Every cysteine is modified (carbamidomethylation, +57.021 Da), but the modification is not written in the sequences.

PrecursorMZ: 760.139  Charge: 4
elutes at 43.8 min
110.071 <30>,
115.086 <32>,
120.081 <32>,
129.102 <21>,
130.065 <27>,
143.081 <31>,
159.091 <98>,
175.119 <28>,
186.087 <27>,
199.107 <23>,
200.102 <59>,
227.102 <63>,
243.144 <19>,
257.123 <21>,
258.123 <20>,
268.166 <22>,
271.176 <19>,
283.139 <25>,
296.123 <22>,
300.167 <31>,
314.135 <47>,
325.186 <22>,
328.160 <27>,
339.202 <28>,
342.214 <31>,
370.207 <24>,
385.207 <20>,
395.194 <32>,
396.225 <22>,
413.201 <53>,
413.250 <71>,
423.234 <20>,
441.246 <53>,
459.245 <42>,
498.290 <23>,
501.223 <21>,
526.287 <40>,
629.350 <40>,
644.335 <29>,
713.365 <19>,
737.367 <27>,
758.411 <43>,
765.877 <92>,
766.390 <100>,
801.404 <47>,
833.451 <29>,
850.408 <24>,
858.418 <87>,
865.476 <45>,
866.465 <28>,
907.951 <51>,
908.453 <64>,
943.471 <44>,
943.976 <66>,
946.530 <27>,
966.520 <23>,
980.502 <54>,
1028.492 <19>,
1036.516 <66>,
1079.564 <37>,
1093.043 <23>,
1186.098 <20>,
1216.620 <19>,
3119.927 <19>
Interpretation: AAGAGLPESVIWAVNAGGEAHVDVHGIHFR (99%)
Modifications: none
Chemical formula: C136H205N41O39
Share of listed intensity explained: 74%
Cleavages seen: 21 of 29
Protein match: Malectin (MLEC, Q14165)
Species: Homo sapiens
Observed mass: 3036.527 Da
Peak identities: 175.119: y1; 459.245: y3; 629.350: y5; 865.476: y7; 980.502: y8; 1079.564: y9; 1216.620: y10; 644.335: y11^2; 737.367: y13^2; 765.877: y14^2; 801.404: y15^2; 858.418: y16^2; 907.951: y17^2; 943.471: y18^2; 1036.516: y19^2; 1093.043: y20^2; 1186.098: y22^2; 143.081: b2; 200.102: b3; 328.160: b5; 441.246: b6; 966.520: b11; 423.234: b6-18; 115.086: a2; 300.167: a5; 413.250: a6; 186.087: int NA; 199.107: int PE-28; 227.102: int PE; 257.123: int AGAG; 258.123: int WA; 268.166: int GLP; 296.123: int PES-18; 314.135: int PES; 339.202: int AGLP; 413.201: int PESV; 526.287: int PESVI; 110.071: immonium H; 120.081: immonium F; 159.091: immonium W; 908.453: y17^2 isotope; 943.976: y18^2 isotope

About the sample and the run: Sample organism: Homo sapiens. Recorded for this sample: run type: fraction series; strain: HCCLM3; material: cells; health: hepatocellular carcinoma; method: Q Exactive, data-dependent LC-MS/MS. These are HCD spectra.